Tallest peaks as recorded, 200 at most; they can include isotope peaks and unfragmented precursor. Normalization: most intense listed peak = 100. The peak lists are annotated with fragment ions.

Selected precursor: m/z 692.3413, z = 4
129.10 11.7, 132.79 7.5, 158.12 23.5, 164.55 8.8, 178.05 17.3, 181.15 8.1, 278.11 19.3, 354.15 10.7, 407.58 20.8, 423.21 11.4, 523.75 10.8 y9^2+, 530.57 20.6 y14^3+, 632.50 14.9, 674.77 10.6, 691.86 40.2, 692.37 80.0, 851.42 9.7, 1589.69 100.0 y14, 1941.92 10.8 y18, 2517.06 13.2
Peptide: KIPLEDEVPGVPGEMEPEPGYRGDR, probability 0.60
Neutral mass: 2765.336 Da

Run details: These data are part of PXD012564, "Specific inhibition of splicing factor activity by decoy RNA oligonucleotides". Sample: Homo sapiens. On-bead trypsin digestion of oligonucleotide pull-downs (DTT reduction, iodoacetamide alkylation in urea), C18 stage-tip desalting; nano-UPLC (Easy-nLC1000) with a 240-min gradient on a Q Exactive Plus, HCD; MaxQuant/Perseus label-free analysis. Experimental condition: strain: HEK293; material: nuclear extract; extract: biotinylated RNA oligonucleotide pull-down. The digestion used trypsin. Processing: isotope clusters collapsed and converted to charge 1; other peaks left as measured.